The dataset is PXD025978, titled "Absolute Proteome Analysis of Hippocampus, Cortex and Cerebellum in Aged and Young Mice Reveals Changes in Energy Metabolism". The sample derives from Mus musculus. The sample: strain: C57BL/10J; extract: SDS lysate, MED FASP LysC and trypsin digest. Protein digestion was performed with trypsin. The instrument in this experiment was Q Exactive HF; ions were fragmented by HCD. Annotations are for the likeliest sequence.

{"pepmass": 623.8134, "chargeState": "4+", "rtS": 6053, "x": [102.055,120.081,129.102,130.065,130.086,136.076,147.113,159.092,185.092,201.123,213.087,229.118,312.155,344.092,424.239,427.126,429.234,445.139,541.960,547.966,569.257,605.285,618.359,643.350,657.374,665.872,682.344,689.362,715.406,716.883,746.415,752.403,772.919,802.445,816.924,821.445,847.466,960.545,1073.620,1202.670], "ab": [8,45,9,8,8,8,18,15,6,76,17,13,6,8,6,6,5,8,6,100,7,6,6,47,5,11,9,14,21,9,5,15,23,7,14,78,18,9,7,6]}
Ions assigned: y1 +K at 147.11, y11(2+) at 643.35, y11(3+) at 429.23, y12(2+) +F at 716.88, y13(2+) +A at 752.40, y14(2+) +E at 816.92, y1-H2O at 129.10, y1-NH3 at 130.09, Imm-E at 102.06, Imm-F at 120.08, Imm-Y at 136.08, Imm-W at 159.09
Peptide candidates:
1. FDLNSPWEAFPAYRQPPESLK	90%
Modified residues: none; Formula: C117H166N28O33; Theoretical neutral mass: 2491.2172 Da; Intensity explained: 29%; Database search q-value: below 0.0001; Residues whose order the peaks leave open: F1-W7, P11-L20
Probable second peptide in the scan: DLPDVQELITQVRSEK (3+), giving b2 at 229.12, y5 at 618.36, y6 at 746.42, y7 at 847.47, y8 at 960.55, y10 at 1202.67